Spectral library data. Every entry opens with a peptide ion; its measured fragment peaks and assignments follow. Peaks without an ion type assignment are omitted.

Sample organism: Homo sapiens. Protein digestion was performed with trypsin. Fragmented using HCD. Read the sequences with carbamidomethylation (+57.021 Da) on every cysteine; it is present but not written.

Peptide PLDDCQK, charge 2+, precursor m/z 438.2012
'70.066' '1.00' [immonium P]
'129.103' '0.39' [y1-H2O]
'84.082' '0.36' [immonium K-NH3]
'147.113' '0.32' [y1]
'86.097' '0.31' [immonium L/I]
'183.150' '0.31' [a2]
'130.087' '0.15' [y1-NH3]
'84.045' '0.15' [immonium Q-NH3]
'665.257' '0.14' [y5]
'778.343' '0.09' [y6]
'101.072' '0.08' [immonium Q]
'211.145' '0.06' [b2]
'435.204' '0.06' [y3]
'550.229' '0.05' [y4]
'258.144' '0.04' [y2-NH3]
'101.108' '0.04' [immonium K]
'326.173' '0.04' [b3]
'88.040' '0.04' [immonium D]
ID confidence: 0.98

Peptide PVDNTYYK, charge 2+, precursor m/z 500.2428
'70.066' '1.00' [immonium P]
'169.134' '0.52' [a2]
'147.113' '0.39' [y1]
'129.103' '0.37' [y1-H2O]
'84.082' '0.30' [immonium K-NH3]
'136.076' '0.21' [immonium Y]
'130.087' '0.18' [y1-NH3]
'803.359' '0.16' [y6]
'310.177' '0.14' [y2]
'72.082' '0.13' [immonium V]
'197.129' '0.12' [b2]
'902.427' '0.09' [y7]
'331.125' '0.07' [int DNT]
'313.116' '0.06' [int DNT-H2O]
'74.061' '0.05' [immonium T]
'473.240' '0.05' [y3]
'312.155' '0.04' [b3]
'688.330' '0.04' [y5]
'527.250' '0.04' [b5]
'87.056' '0.03' [immonium N]
'509.239' '0.03' [b5-H2O]
'426.200' '0.03' [b4]
'494.192' '0.03' [int DNTY]
'230.077' '0.03' [int DN]
ID confidence: 0.99

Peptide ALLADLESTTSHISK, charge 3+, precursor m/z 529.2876
'157.134' '1.00' [a2]
'185.129' '0.56' [b2]
'129.103' '0.50' [y1-H2O]
'147.113' '0.44' [y1]
'860.450' '0.35' [y8]
'300.156' '0.34' [int LAD]
'110.072' '0.33' [immonium H]
'130.087' '0.32' [y1-NH3]
'989.496' '0.23' [y9]
'234.147' '0.13' [y2]
'773.417' '0.09' [y7]
'672.368' '0.09' [y6]
'644.824' '0.09' [y12++]
'484.287' '0.09' [y4]
'486.243' '0.08' [y9-H2O++]
ID confidence: 0.99